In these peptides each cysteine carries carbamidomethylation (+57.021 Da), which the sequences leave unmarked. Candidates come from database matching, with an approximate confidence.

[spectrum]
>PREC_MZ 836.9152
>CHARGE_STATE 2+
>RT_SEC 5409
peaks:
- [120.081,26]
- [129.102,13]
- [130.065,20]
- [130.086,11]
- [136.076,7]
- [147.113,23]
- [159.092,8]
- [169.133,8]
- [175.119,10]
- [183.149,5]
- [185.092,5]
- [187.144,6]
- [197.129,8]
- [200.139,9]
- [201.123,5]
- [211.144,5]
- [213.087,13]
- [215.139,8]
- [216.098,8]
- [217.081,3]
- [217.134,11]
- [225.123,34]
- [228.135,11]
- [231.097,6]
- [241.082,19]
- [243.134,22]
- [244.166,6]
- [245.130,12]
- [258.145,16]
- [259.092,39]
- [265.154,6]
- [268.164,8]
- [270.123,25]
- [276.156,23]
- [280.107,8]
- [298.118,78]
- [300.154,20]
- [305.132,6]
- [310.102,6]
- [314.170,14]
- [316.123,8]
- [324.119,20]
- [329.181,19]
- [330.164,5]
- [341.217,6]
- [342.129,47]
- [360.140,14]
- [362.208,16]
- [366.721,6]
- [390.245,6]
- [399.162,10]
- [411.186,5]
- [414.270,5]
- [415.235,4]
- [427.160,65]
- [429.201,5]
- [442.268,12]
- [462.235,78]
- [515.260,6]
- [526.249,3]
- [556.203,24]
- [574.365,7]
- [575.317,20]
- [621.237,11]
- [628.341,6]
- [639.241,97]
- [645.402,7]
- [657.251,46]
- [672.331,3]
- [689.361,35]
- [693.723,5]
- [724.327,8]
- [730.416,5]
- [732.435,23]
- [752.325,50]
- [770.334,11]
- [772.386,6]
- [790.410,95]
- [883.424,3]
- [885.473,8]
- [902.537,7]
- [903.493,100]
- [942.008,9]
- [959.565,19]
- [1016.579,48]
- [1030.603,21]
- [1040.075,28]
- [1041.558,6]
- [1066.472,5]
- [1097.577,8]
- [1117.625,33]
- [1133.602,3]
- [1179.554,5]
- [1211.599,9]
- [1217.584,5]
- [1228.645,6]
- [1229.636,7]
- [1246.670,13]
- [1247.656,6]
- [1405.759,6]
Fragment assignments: 147.113 is y1 | 276.156 is y2 | 462.235 is y3 | 575.317 is y4 | 689.361 is y5 | 790.410 is y6 | 903.493 is y7 | 1016.579 is y8 | 1117.625 is y9 | 1246.670 is y10 | 298.118 is b2 | 427.160 is b3 | 556.203 is b4 | 657.251 is b5 | 770.334 is b6 | 883.424 is b7 | 1211.599 is b10 | 129.102 is y1-H2O | 130.086 is y1-NH3 | 258.145 is y2-H2O | 672.331 is y5-NH3 | 1229.636 is y10-NH3 | 280.107 is b2-H2O | 639.241 is b5-H2O | 752.325 is b6-H2O | 270.123 is a2 | 399.162 is a3 | 187.144 is int. TL-CO | 197.129 is int. TL-H2O | 200.139 is int. NI-CO | 213.087 is int. ET-H2O | 215.139 is int. TL | 216.098 is int. TN | 228.135 is int. NI | 231.097 is int. ET | 241.082 is int. EE-H2O | 259.092 is int. EE | 329.181 is int. LTN | 342.129 is int. EET-H2O | 360.140 is int. EET | 442.268 is int. LLTN | 515.260 is int. TNIW | 159.092 is W immonium
Best candidate: (pyro)-QWEETLLTNIWEK - firm
Elemental formula: C78H113N17O24; Theoretical neutral mass: 1671.8144 Da; Intensity explained: 68%; Protein: Dynamin-like GTPase OPA1, mitochondrial (PSYICH_LOCUS5779, A0A9P0GBF7); Residues: 626-638; Taxon: Psylliodes chrysocephalus

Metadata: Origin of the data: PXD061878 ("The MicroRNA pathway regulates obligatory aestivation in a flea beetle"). The sample derives from Psylliodes chrysocephalus. Conditions of this sample: material: whole body, adult females (pool of 4). Enzyme used for proteolysis: trypsin. Instrument: Q Exactive; fragmentation: HCD.